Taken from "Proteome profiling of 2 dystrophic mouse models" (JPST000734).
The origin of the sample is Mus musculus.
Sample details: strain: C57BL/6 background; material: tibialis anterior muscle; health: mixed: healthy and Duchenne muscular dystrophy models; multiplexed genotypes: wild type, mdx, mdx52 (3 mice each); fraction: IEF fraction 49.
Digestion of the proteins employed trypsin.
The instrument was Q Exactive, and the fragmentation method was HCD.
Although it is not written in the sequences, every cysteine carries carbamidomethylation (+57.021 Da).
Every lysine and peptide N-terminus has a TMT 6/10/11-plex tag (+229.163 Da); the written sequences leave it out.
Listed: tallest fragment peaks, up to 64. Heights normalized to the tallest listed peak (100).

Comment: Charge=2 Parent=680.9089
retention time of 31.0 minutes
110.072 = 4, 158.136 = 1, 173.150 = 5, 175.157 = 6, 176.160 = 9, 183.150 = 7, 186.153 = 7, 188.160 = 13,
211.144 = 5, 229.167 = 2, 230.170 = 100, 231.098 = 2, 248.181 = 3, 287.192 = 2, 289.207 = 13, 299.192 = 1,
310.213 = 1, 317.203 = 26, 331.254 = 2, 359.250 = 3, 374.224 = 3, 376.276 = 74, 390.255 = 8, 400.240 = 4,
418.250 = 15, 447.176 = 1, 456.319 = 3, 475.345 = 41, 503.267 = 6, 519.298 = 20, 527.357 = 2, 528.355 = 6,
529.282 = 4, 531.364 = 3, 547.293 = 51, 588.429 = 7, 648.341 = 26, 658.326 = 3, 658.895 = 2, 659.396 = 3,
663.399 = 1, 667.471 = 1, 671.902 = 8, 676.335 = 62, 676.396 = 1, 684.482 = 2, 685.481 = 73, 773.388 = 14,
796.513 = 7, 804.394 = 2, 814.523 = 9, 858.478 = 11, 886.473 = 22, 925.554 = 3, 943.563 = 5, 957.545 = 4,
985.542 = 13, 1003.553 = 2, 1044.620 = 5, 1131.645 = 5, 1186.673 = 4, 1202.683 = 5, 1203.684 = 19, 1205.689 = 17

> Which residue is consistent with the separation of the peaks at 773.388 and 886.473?
Delta = 113.085; match: leucine or isoleucine (L/I) (residue mass 113.084).

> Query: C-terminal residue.
Lysine, written K.

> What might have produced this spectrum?
STEEPIVK (confident, 99%)

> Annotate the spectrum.
183.15	int. PI-CO
211.14	int. PI
230.17	intact tag
231.10	int. TE
289.21	a1
310.21	int. PIV
317.20	b1
359.25	y1-NH3
376.28	y1
390.26	a2
400.24	b2-H2O
418.25	b2
475.35	y2
519.30	a3
529.28	b3-H2O
547.29	b3
588.43	y3
648.34	a4
658.33	b4-H2O
667.47	y4-H2O
671.90	precursor-H2O 2+
676.34	b4
685.48	y4
773.39	b5
796.51	y5-H2O
814.52	y5
858.48	a6
886.47	b6
925.55	y6-H2O
943.56	y6
957.55	a7
985.54	b7
1044.62	y7